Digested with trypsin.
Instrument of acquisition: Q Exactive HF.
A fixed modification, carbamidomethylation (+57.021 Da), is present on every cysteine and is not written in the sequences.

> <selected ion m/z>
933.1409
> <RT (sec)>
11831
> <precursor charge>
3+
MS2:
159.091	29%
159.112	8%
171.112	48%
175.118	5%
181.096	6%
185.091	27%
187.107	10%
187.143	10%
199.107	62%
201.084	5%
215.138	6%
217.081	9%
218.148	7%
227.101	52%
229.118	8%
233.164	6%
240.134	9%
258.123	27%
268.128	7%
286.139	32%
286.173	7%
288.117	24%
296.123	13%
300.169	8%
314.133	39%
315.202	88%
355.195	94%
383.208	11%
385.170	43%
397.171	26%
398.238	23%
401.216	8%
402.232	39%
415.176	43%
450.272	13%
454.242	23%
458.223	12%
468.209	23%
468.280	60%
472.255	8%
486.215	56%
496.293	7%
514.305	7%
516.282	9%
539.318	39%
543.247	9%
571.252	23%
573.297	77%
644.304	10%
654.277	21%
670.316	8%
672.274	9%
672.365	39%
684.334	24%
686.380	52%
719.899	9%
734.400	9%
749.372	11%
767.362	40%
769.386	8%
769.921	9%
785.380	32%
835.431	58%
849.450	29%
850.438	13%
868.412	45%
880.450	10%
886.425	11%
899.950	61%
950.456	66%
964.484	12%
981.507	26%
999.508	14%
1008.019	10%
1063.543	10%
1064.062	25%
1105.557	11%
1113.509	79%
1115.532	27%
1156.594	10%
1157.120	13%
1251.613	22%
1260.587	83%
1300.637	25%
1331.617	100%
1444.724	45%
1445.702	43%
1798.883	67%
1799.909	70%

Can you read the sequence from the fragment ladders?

Taking the precursor at m/z 933.1409 with its charge of 3+, we get a neutral mass of 2796.401 Da.

Take water plus a proton (19.018) as the start and read the y series from the C-terminus:
y2 218.148: +199.130 = possibly A + K
y3 315.202: +97.054 = P
y4 402.232: +87.030 = S
y5 516.282: +114.050 = N
y6 573.297: +57.015 = G
y7 672.365: +99.068 = V
y8 835.431: +163.066 = Y
y9 950.456: +115.025 = D
y10 1113.509: +163.053 = Y
y11 1260.587: +147.078 = F
y12 1331.617: +71.030 = A
y(n) 1798.883: +467.266 = a stretch that the mass alone does not identify
Intact peptide (MH+) less the final y ion: 998.53 = a stretch that the mass alone does not identify

b series, read from the N-terminus, starting from a proton (1.007):
b2 199.107: +198.100 = possibly P + T
b3 286.139: +87.032 = S
b4 415.176: +129.037 = E
b5 486.215: +71.039 = A
b7 785.380: +299.165 = possibly L/I + W
b8 886.425: +101.045 = T
b9 999.508: +113.083 = L/I

Combined: [gap 198.100]SEA[gap 299.165]TL[gap 467.266]AFYDYVGNSP[gap 199.130]. These steps give only the mass of each gap. L stands for leucine or isoleucine, which have the same mass.

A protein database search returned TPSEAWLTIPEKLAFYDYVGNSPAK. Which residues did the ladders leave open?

TP weighs 198.100, for the gap of 198.100.
WL weighs 299.163, for the gap of 299.165.
PEKL weighs 467.274, for the gap of 467.266.
AK weighs 199.132, for the gap of 199.130.
The peptide's calculated mass is 2796.401 Da.

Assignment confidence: 0.99
Matched peaks: 1331.617 [y12] | 355.195 [int. PEK] | 315.202 [y3] | 1260.587 [y11] | 1113.509 [y10] | 573.297 [y6] | 1798.883 [y16] | 950.456 [y9] | 199.107 [b2] | 899.950 [y16(2+)] | 468.280 [int. IPEK] | 835.431 [y8] | 486.215 [b5] | 686.380 [int. PEKLAF] | 227.101 [int. PE] | 171.112 [a2] | 1444.724 [y13] | 868.412 [b8-H2O] | 415.176 [b4] | 385.170 [int. PSEA] | 767.362 [b7-H2O] | 314.133 [int. PSE] | 402.232 [y4] | 672.365 [y7] | 539.318 [int. PEKLA] | 286.139 [b3] | 785.380 [b7] | 159.091 [immonium W] | 185.091 [int. PS] | 258.123 [int. AW] | 981.507 [b9-H2O] | 397.171 [b4-H2O] | 288.117 [int. SEA] | 684.334 [int. PSEAWL] | 468.209 [b5-H2O] | 571.252 [int. PSEAW] | 654.277 [b6-H2O] | 999.508 [b9] | 296.123 [int. PSE-H2O] | 458.223 [a5] | 886.425 [b8] | 383.208 [int. WLT-H2O] | 1156.594 [y20(2+)] | 187.143 [int. LT-CO] | 516.282 [y5] | 217.081 [int. SE] | 472.255 [int. AWLT] | 401.216 [int. WLT] | 300.169 [int. WL] | 268.128 [b3-H2O] | 218.148 [y2] | 181.096 [b2-H2O] | 215.138 [int. LT] | 201.084 [int. EA]